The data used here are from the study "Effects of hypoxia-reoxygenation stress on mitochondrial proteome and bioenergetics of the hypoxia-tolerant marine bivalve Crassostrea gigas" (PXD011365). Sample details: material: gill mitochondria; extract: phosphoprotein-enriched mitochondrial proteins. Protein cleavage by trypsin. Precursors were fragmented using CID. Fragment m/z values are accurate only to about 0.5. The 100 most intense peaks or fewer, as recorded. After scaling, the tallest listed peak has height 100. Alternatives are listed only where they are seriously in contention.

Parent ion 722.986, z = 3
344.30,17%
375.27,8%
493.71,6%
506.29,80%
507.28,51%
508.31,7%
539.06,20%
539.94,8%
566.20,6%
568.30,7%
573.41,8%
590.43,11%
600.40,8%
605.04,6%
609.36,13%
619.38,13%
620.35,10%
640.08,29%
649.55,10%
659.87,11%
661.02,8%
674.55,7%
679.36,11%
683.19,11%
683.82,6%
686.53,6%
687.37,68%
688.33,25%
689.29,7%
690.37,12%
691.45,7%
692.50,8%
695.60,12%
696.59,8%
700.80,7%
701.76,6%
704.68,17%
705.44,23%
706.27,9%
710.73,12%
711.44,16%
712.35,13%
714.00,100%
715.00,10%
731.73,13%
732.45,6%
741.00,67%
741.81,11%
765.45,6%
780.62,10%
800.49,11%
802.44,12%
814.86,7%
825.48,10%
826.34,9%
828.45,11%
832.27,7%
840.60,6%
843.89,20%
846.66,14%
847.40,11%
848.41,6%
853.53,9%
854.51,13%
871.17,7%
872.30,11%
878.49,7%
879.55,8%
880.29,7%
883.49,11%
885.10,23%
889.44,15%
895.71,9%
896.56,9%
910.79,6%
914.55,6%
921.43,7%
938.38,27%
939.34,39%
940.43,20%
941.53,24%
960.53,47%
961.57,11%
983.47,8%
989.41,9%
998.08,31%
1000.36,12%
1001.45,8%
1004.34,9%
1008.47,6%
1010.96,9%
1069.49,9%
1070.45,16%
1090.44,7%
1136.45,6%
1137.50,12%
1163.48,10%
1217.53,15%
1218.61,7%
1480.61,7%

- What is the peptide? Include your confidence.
  TALISDHDFYDSDPDAQEK
Confidence: confident

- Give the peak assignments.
  344.30 y6^2
493.71 y9-H2O^2
590.43 y5 or y15^3
640.08 b11^2
683.19 b12^2
687.37 y6
688.33 y6 iso1
741.00 b13^2
802.44 y7
853.53 b8
872.30 y8-NH3
885.10 y15^2
889.44 y8
941.53 y16^2
998.08 y17^2
1000.36 b9
1001.45 b9 iso1
1004.34 y9
1010.96 b18^2
1163.48 b10
1480.61 b13